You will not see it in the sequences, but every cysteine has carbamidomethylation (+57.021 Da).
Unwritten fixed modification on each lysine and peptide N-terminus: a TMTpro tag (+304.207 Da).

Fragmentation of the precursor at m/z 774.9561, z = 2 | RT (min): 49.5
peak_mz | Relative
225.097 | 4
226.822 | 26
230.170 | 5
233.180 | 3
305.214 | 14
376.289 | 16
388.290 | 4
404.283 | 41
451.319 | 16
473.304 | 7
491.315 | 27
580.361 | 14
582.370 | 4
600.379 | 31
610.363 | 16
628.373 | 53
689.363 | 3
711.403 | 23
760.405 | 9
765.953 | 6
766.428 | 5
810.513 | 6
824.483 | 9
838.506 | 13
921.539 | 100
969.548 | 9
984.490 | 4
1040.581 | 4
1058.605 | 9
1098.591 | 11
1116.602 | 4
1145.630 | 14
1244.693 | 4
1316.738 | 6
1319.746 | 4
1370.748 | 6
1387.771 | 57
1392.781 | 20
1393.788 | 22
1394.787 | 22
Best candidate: VSHPLMEK, probability 0.99
From protein: ATP synthase gamma chain (atpG, Q6MGM6)
Organism: Bdellovibrio bacteriovorus
Precursor neutral mass: 1547.898 Da
Stretches of unproven order: none
Matched peaks:
mz,ion
225.097,int(SH)
305.214,cleaved tag
376.289,a1
404.283,b1
451.319,y1
473.304,b2-H2O
491.315,b2
580.361,y2
600.379,a3
610.363,b3-H2O
628.373,b3
711.403,y3
765.953,precursor-H2O++
810.513,a5
824.483,y4
838.506,b5
921.539,y5
969.548,b6
1040.581,y6-H2O
1058.605,y6
1098.591,b7
1145.630,y7

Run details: Organism: Bdellovibrio bacteriovorus HD100. Sample details: strain: HD100 and K-12 MG1655; material: cell pellet; genotype: wild type; medium: Ca/HEPES buffer. Proteolysis: trypsin. The data come from Orbitrap Fusion Lumos.